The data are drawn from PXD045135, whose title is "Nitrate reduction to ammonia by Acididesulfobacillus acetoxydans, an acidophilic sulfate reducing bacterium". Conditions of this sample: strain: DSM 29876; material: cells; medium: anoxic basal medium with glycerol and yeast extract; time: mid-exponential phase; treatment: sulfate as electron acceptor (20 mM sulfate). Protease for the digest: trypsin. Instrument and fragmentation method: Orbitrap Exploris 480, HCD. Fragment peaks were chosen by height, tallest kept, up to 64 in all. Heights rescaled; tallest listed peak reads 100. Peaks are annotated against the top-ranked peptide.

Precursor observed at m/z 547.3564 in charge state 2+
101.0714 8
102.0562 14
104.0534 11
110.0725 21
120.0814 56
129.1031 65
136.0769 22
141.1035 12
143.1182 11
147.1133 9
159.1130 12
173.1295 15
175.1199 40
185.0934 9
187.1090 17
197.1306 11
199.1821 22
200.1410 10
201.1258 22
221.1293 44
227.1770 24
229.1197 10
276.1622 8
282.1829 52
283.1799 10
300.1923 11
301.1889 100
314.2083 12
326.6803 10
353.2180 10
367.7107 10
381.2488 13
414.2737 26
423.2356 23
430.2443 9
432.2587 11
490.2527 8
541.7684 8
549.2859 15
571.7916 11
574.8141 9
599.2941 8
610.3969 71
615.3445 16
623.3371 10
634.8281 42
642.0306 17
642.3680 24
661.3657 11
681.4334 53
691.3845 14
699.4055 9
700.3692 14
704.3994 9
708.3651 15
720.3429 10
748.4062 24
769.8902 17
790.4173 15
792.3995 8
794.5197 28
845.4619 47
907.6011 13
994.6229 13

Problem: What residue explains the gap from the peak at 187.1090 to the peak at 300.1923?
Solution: Delta = 113.0833; match: leucine or isoleucine (L/I) (residue mass 113.0841).

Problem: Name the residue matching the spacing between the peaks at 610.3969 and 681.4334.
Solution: gap=71.0365; residue=alanine (A); residue mass=71.0371

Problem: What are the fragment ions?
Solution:
- y3, 301.1889
- y6, 610.3969
- y1-18, 129.1031
- y7, 681.4334
- b3-18, 282.1829
- y8, 794.5197
- y4, 414.2737
- b2, 187.1090
- int LAPV, 381.2488
- y9, 907.6011
- a2, 159.1130
- int SLL, 314.2083
- b3, 300.1923
- y3-18, 283.1799
- y1, 147.1133

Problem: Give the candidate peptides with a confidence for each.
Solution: VSLLAPVLPGK [very strong]

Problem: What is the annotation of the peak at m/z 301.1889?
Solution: The peak at m/z 301.1889 is the ion y3, which here means the last 3 residues (PGK), charge 1+.